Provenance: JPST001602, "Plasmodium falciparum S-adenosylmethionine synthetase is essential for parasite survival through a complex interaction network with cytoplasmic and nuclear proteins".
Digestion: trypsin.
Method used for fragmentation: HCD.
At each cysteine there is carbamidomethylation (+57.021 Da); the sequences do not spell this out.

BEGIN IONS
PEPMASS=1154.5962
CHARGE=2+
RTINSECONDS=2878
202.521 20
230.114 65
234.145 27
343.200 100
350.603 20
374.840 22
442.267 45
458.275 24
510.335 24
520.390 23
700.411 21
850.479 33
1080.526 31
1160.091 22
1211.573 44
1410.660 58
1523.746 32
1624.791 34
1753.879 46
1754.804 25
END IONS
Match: TQLVLETLAQMDDLQDFLSK
P(correct): 0.99
Formula: C101H166N24O35S
Matched intensity: 61%
Observed mass: 2307.178 Da
Peptide ends: one end was not made by the enzyme
Peak annotations: {"b2": 230.114, "y2": 234.145, "b3": 343.200, "b4": 442.267, "y9": 1080.526, "y10": 1211.573, "y12": 1410.660, "y13": 1523.746, "y14": 1624.791}